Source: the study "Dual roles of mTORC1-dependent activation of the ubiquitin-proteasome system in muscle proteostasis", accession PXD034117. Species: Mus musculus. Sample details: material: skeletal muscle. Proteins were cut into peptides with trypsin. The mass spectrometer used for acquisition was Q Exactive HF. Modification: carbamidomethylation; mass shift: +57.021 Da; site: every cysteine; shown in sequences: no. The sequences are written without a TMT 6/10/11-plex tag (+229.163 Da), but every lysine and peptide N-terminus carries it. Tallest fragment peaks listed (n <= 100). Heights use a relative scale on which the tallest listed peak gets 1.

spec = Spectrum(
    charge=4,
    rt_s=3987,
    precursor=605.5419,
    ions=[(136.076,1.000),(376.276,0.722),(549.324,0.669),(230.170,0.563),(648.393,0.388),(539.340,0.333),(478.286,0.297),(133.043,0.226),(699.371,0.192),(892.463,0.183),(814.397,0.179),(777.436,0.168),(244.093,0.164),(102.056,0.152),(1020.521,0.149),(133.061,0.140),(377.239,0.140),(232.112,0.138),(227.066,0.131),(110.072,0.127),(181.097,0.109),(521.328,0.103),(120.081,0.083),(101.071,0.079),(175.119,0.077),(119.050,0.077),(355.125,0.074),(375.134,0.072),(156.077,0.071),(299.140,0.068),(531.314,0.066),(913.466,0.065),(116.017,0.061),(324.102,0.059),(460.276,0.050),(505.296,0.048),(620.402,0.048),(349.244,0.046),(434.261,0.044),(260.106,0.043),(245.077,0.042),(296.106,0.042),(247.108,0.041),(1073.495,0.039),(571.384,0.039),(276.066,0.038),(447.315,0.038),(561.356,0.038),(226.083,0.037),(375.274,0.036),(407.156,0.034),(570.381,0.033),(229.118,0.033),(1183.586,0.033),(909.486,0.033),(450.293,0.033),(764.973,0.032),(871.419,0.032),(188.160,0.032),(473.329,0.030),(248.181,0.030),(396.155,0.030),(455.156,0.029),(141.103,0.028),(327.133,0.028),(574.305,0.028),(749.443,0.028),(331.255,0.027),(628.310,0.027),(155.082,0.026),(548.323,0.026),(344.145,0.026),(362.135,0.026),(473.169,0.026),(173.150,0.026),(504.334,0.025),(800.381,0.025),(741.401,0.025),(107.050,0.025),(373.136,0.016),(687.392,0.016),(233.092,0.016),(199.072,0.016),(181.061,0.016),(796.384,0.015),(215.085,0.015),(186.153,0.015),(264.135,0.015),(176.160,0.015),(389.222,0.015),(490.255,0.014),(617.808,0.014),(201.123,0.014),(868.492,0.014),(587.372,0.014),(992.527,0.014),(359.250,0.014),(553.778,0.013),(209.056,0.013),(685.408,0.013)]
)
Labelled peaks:
m/z 376.276: y_1 +K
m/z 539.340: y_2 +Y
m/z 699.371: y_3 +C
m/z 814.397: y_4 +D
m/z 913.466: y_5 +V
m/z 1073.495: y_6 +C
m/z 377.239: b_1 +F
m/z 478.286: b_2 +T
m/z 549.324: b_3 +A
m/z 648.393: b_4 +V
m/z 777.436: b_5 +E
m/z 892.463: b_6 +D
m/z 1020.521: b_7 +Q
m/z 1183.586: b_8 +Y
m/z 359.250: y_1-NH3
m/z 796.384: y_4-H2O
m/z 460.276: b_2-H2O
m/z 531.314: b_3-H2O
m/z 349.244: a_1
m/z 450.293: a_2
m/z 521.328: a_3
m/z 620.402: a_4
m/z 749.443: a_5
m/z 992.527: a_7
m/z 201.123: internal-VE-CO
m/z 227.066: internal-ED-H2O
m/z 229.118: internal-VE
m/z 232.112: internal-CV-CO
m/z 244.093: internal-DQ
m/z 245.077: internal-ED
m/z 260.106: internal-CV
m/z 276.066: internal-DC
m/z 296.106: internal-YC-CO
m/z 299.140: internal-YY-CO
m/z 324.102: internal-YC
m/z 327.133: internal-YY
m/z 344.145: internal-VED
m/z 355.125: internal-EDQ-H2O
m/z 373.136: internal-EDQ
m/z 375.134: internal-CVD
m/z 407.156: internal-DQY
m/z 101.071: immonium Q
m/z 102.056: immonium E
m/z 120.081: immonium F
m/z 133.043: immonium C(cam)
m/z 136.076: immonium Y
m/z 230.170: cleaved tag
Plausible peptides:
#1 FTAVEDQYYCVDCYK | 0.99
PTMs: only the fixed ones | Molecular formula: C103[13C]8H161N21[15N]2O33S2 | Monoisotopic mass: 2418.1278 Da | Intensity explained: 79% | Bonds covered: 14 of 14 | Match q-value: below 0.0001 | Taxon: Mus musculus | Measured neutral mass: 2418.138 Da